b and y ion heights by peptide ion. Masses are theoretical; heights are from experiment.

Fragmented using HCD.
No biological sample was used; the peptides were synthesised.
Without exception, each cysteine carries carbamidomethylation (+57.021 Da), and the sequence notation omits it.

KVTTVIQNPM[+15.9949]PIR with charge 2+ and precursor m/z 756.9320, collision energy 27
```text
#1 984.530 (1.00) "y8"
#2 1285.693 (0.69) "y11"
#3 871.445 (0.61) "y7"
#4 629.344 (0.52) "y5"
#5 743.387 (0.48) "y6"
#6 529.334 (0.47) "b5"
#7 1184.646 (0.31) "y10"
#8 642.419 (0.26) "b6"
#9 228.171 (0.24) "b2"
#10 1083.598 (0.24) "y9"
#11 175.119 (0.23) "y1"
#12 770.477 (0.23) "b7"
#13 385.256 (0.21) "y3"
#14 884.520 (0.21) "b8"
#15 329.218 (0.19) "b3"
#16 1384.762 (0.14) "y12"
#17 430.266 (0.10) "b4"
#18 1128.608 (0.08) "b10"
#19 643.350 (0.06) "y11^2"
#20 692.884 (0.05) "y12^2"
#21 1338.745 (0.05) "b12"
```

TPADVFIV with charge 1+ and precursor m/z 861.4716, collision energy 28
```text
#1 484.240 (1.00) "b5"
#2 631.309 (0.99) "b6"
#3 385.172 (0.92) "b4"
#4 744.393 (0.51) "b7"
#5 270.145 (0.09) "b3"
#6 199.108 (0.07) "b2"
#7 231.170 (0.06) "y2"
#8 760.424 (0.05) "y7"
#9 477.307 (0.03) "y4"
```

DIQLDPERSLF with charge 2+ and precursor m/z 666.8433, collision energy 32
```text
#1 748.399 (1.00) "y6"
#2 357.177 (0.48) "b3"
#3 863.426 (0.31) "y7"
#4 976.510 (0.25) "y8"
#5 229.118 (0.24) "b2"
#6 166.086 (0.11) "y1"
#7 1104.568 (0.09) "y9"
#8 374.703 (0.06) "y6^2"
#9 470.261 (0.06) "b4"
#10 1054.516 (0.06) "b9"
#11 522.303 (0.04) "y4"
#12 1167.600 (0.03) "b10"
#13 279.170 (0.02) "y2"
#14 585.288 (0.02) "b5"
#15 651.346 (0.02) "y5"
#16 967.484 (0.02) "b8"
```

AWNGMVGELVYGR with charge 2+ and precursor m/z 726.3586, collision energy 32
```text
#1 793.420 (1.00) "y7"
#2 892.489 (0.70) "y8"
#3 1194.594 (0.58) "y11"
#4 258.124 (0.43) "b2"
#5 1080.551 (0.42) "y10"
#6 395.204 (0.23) "y3"
#7 607.356 (0.18) "y5"
#8 1023.529 (0.16) "y9"
#9 494.272 (0.13) "y4"
#10 232.140 (0.12) "y2"
#11 429.188 (0.12) "b4"
#12 736.399 (0.09) "y6"
#13 175.119 (0.08) "y1"
#14 372.167 (0.05) "b3"
#15 560.229 (0.04) "b5"
#16 659.297 (0.02) "b6"
```

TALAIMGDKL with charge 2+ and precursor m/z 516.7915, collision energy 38
```text
#1 173.092 (1.00) "b2"
#2 563.286 (0.53) "y5"
#3 286.176 (0.40) "b3"
#4 260.197 (0.39) "y2"
#5 747.407 (0.38) "y7"
#6 432.245 (0.37) "y4"
#7 676.370 (0.24) "y6"
#8 357.213 (0.20) "b4"
#9 860.491 (0.18) "y8"
#10 132.102 (0.14) "y1"
#11 375.224 (0.12) "y3"
```

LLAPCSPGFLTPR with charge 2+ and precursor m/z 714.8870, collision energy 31
```text
#1 566.284 (1.00) "y10^2"
#2 1131.562 (0.60) "y10"
#3 787.446 (0.52) "y7"
#4 227.175 (0.49) "b2"
#5 874.478 (0.38) "y8"
#6 601.803 (0.25) "y11^2"
#7 1034.509 (0.17) "y9"
#8 1202.599 (0.13) "y11"
#9 298.213 (0.10) "b3"
#10 272.172 (0.08) "y2"
#11 373.219 (0.07) "y3"
#12 690.393 (0.05) "y6"
#13 394.227 (0.04) "y7^2"
#14 486.303 (0.04) "y4"
#15 175.119 (0.03) "y1"
#16 633.372 (0.03) "y5"
#17 437.743 (0.02) "y8^2"
#18 517.758 (0.02) "y9^2"
#19 642.328 (0.01) "b6"
#20 658.345 (0.01) "y12^2"
```

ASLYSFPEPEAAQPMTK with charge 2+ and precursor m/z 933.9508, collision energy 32
```text
#1 1198.577 (1.00) "y11"
#2 476.254 (0.66) "y4"
#3 972.482 (0.54) "y9"
#4 486.745 (0.14) "y9^2"
#5 1345.646 (0.14) "y12"
#6 746.387 (0.13) "y7"
#7 1432.678 (0.12) "y13"
#8 675.349 (0.11) "y6"
#9 272.160 (0.10) "b3"
#10 248.160 (0.09) "y2"
#11 604.312 (0.07) "y5"
#12 673.326 (0.07) "y12^2"
#13 1101.525 (0.06) "y10"
#14 599.792 (0.05) "y11^2"
#15 147.113 (0.03) "y1"
#16 379.201 (0.03) "y3"
#17 435.224 (0.03) "b4"
#18 522.256 (0.03) "b5"
#19 875.429 (0.03) "y8"
#20 159.076 (0.02) "b2"
#21 669.324 (0.02) "b6"
#22 1595.741 (0.02) "y14"
```

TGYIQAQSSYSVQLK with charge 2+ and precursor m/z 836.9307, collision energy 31
```text
#1 322.140 (1.00) "b3"
#2 1110.579 (0.59) "y10"
#3 911.483 (0.39) "y8"
#4 1238.638 (0.38) "y11"
#5 1039.542 (0.31) "y9"
#6 388.255 (0.18) "y3"
#7 824.451 (0.18) "y7"
#8 574.356 (0.16) "y5"
#9 435.224 (0.15) "b4"
#10 634.320 (0.10) "b6"
#11 737.419 (0.10) "y6"
#12 260.197 (0.09) "y2"
#13 487.324 (0.08) "y4"
#14 563.282 (0.08) "b5"
#15 147.113 (0.07) "y1"
#16 1351.722 (0.06) "y12"
#17 762.378 (0.05) "b7"
#18 159.076 (0.04) "b2"
#19 676.364 (0.04) "y12^2"
#20 619.822 (0.02) "y11^2"
```

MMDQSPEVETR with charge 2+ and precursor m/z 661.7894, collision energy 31
```text
#1 730.373 (1.00) "y6"
#2 1060.491 (0.64) "y9"
#3 817.405 (0.57) "y7"
#4 945.464 (0.27) "y8"
#5 263.088 (0.17) "b2"
#6 276.167 (0.17) "y2"
#7 378.115 (0.13) "b3"
#8 504.278 (0.12) "y4"
#9 1191.531 (0.11) "y10"
#10 405.209 (0.09) "y3"
#11 175.119 (0.07) "y1"
#12 593.206 (0.06) "b5"
#13 365.690 (0.05) "y6^2"
#14 633.320 (0.05) "y5"
#15 506.174 (0.03) "b4"
#16 409.206 (0.02) "y7^2"
```

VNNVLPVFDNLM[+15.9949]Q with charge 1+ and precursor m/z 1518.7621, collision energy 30
```text
#1 328.162 (1.00) "b3"
#2 979.455 (0.72) "y8"
#3 294.112 (0.70) "y2"
#4 427.230 (0.48) "b4"
#5 214.119 (0.29) "b2"
#6 540.314 (0.27) "b5"
#7 783.334 (0.17) "y6"
#8 407.196 (0.16) "y3"
#9 521.239 (0.12) "y4"
#10 736.435 (0.10) "b7"
#11 636.266 (0.08) "y5"
#12 1092.539 (0.08) "y9"
#13 637.367 (0.06) "b6"
#14 1225.658 (0.05) "b11"
#15 147.076 (0.04) "y1"
```

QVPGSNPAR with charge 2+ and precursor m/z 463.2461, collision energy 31
```text
#1 698.358 (1.00) "y7"
#2 349.683 (0.40) "y7^2"
#3 601.305 (0.16) "y6"
#4 228.134 (0.09) "b2"
#5 343.209 (0.06) "y3"
#6 544.284 (0.05) "y5"
#7 175.119 (0.04) "y1"
#8 457.252 (0.01) "y4"
#9 797.426 (0.01) "y8"
```

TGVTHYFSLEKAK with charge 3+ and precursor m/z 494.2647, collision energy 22
```text
#1 690.370 (1.00) "y12^2"
#2 661.859 (0.86) "y11^2"
#3 612.325 (0.85) "y10^2"
#4 159.076 (0.26) "b2"
#5 675.404 (0.22) "y6"
#6 475.287 (0.15) "y4"
#7 561.801 (0.15) "y9^2"
#8 493.271 (0.11) "y8^2"
#9 588.372 (0.11) "y5"
#10 258.145 (0.09) "b3"
#11 822.472 (0.07) "y7"
#12 338.205 (0.06) "y6^2"
#13 496.251 (0.06) "b5"
#14 294.689 (0.05) "y5^2"
#15 330.161 (0.05) "b6^2"
#16 403.695 (0.05) "b7^2"
#17 659.315 (0.05) "b6"
#18 985.535 (0.05) "y8"
#19 346.245 (0.04) "y3"
#20 411.740 (0.04) "y7^2"
#21 447.211 (0.04) "b8^2"
#22 667.841 (0.04) "b12^2"
#23 806.383 (0.04) "b7"
#24 893.415 (0.04) "b8"
#25 147.113 (0.03) "y1"
#26 218.150 (0.03) "y2"
#27 359.193 (0.02) "b4"
#28 503.753 (0.02) "b9^2"
#29 632.322 (0.02) "b11^2"
#30 1135.542 (0.01) "b10"
```

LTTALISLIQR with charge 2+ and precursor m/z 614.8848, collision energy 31
```text
#1 729.462 (1.00) "y6"
#2 616.378 (0.98) "y5"
#3 842.546 (0.59) "y7"
#4 1014.631 (0.55) "y9"
#5 913.583 (0.35) "y8"
#6 387.224 (0.24) "b4"
#7 215.139 (0.20) "b2"
#8 416.262 (0.17) "y3"
#9 529.346 (0.16) "y4"
#10 500.308 (0.12) "b5"
#11 175.119 (0.09) "y1"
#12 1115.678 (0.09) "y10"
#13 303.178 (0.08) "y2"
#14 316.187 (0.04) "b3"
#15 421.777 (0.01) "y7^2"
```